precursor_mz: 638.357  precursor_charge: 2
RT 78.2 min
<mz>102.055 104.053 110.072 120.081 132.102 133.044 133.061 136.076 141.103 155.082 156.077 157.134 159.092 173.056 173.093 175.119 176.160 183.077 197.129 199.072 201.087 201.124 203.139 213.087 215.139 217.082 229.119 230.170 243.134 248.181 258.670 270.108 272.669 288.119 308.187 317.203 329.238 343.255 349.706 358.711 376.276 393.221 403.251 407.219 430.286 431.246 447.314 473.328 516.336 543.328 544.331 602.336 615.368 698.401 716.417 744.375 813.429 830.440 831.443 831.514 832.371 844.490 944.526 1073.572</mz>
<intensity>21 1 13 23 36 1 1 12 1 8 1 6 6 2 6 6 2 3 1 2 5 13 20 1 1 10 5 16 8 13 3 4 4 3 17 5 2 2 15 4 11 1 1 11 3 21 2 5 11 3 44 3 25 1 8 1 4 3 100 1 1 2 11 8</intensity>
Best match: [TMT6plex]-SNIATDIEAL [very strong]
Modifications: a TMT 6/10/11-plex tag on the N-terminus
Calculated mass: 1274.6921 Da
Neutral mass: 1274.699 Da
Peptide ends: one end was not made by the enzyme
Residues whose order the peaks leave open: none
Explained peaks:
132.102  y_1
203.139  y_2
317.203  b_1
431.246  b_2
544.331  b_3
615.368  b_4
716.417  b_5
831.443  b_6
944.526  b_7
1073.572  b_8
698.401  b_5-18
813.429  b_6-18
403.251  a_2
516.336  a_3
155.082  int AT-18
173.093  int AT
183.077  int EA-18
199.072  int TD-18
201.087  int EA
201.124  int DI-28
215.139  int IE-28
217.082  int TD
229.119  int DI
243.134  int IE
270.108  int ATD-18
288.119  int ATD
102.055  imm. E
230.170  cleaved tag

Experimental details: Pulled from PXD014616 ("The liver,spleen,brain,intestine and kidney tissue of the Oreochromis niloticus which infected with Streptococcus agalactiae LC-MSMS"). Source species: Oreochromis niloticus niloticus. Sample conditions: fraction: 5. The digesting enzyme was trypsin. Acquisition details: instrument Q Exactive, fragmentation HCD.